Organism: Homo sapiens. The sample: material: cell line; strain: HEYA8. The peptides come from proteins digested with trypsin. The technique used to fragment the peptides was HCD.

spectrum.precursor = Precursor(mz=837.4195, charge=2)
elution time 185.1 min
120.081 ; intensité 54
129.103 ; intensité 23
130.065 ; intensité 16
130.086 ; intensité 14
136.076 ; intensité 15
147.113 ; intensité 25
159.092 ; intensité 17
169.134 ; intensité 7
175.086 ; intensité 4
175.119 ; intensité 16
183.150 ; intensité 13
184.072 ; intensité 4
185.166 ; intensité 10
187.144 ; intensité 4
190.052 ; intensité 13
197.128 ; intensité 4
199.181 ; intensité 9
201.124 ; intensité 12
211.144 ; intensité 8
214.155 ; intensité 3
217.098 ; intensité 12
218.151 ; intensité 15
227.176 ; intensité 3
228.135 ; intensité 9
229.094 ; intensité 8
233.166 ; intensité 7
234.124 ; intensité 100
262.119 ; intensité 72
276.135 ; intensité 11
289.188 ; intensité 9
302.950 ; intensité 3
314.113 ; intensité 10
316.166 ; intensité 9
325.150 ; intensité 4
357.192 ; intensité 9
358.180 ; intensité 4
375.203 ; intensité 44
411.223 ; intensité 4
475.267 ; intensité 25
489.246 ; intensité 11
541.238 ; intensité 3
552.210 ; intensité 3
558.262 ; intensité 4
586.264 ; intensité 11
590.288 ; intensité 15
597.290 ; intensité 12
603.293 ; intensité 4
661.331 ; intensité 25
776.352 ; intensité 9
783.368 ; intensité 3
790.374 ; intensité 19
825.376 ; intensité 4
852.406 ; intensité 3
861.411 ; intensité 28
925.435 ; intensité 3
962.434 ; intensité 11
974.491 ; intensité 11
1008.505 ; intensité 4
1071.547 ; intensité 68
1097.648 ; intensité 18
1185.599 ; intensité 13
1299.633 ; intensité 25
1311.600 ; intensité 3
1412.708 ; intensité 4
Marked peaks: [(120.08, "imm F"), (129.10, "y1-H2O"), (130.09, "y1-NH3"), (147.11, "y1"), (159.09, "imm W"), (183.15, "PL-CO internal"), (201.12, "y2-NH3"), (211.14, "PL internal"), (218.15, "y2"), (228.14, "IN internal"), (229.09, "NN internal"), (234.12, "a2"), (262.12, "b2"), (289.19, "y3"), (357.19, "b3-H2O"), (358.18, "b3-NH3"), (375.20, "b3"), (411.22, "PLAQ[Deamidated] internal"), (475.27, "y4"), (489.25, "b4"), (586.26, "b5-NH3"), (590.29, "y5"), (597.29, "PLAQ[Deamidated]AD internal"), (603.29, "b5"), (661.33, "y6"), (790.37, "y7"), (861.41, "y8"), (974.49, "y9"), (1071.55, "y10"), (1185.60, "y11"), (1299.63, "y12"), (1412.71, "y13")]
Peptide: NFINNPLAQ[Deamidated]ADWAAK
Probability: 99%
Alternative assignments: none
Modified residues: deamidation on Q9
Calculated mass: 1672.8209 Da
Error: +2.1 ppm
Bonds covered: 13 of 14
Source protein: Myosin-9 (MYH9, P35579)
Protein positions: 15-29
Stretches of unproven order: N1-F2